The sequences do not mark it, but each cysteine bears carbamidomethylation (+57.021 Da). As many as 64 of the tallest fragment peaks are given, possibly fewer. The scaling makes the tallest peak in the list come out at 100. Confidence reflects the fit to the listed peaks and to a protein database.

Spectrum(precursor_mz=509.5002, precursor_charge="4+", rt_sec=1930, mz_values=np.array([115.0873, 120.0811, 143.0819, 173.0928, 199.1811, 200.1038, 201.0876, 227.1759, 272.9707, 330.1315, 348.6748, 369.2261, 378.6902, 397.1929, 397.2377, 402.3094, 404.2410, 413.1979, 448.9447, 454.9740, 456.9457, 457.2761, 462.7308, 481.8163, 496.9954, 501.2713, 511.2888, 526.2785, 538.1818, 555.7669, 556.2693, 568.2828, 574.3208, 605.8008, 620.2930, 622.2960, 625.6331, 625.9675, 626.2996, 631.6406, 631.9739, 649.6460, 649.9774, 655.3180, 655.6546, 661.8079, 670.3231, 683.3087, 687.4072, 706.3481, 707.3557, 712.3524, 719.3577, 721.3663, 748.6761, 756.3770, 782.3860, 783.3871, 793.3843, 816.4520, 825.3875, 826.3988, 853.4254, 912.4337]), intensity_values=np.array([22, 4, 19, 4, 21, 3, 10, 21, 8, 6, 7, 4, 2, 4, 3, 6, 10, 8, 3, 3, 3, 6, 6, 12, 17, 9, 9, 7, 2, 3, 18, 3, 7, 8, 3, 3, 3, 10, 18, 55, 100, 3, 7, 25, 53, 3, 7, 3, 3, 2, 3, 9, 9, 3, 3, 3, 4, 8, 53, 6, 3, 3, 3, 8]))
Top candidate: AAGRPDQEVAQEAWQNHK, probability 99%
Chemical formula: C86H131N29O29; Error: +2.4 ppm; Intensity explained: 54%; Cleavages seen: 11 of 17; Source protein: Ubiquitin carboxyl-terminal hydrolase 11 (USP11, P51784); Residues: 430-447; Protein's organism: Homo sapiens
Peak labels:
  526.2785 y(4)
  712.3524 y(5)
  783.3871 y(6)
  912.4337 y(7)
  556.2693 y(9)(2+)
  605.8008 y(10)(2+)
  670.3231 y(11)(2+)
  631.6406 y(16)(3+)
  655.3180 y(17)(3+)
  143.0819 b(2)
  200.1038 b(3)
  568.2828 b(6)
  348.6748 b(7)(2+)
  825.3875 b(8)
  413.1979 b(8)(2+)
  462.7308 b(9)(2+)
  661.8079 y(11)-NH3(2+)
  115.0873 a(2)
  631.9739 y(16)(3+) 13C
  655.6546 y(17)(3+) 13C

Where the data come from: The sample derives from Homo sapiens. How were the ions fragmented? By HCD.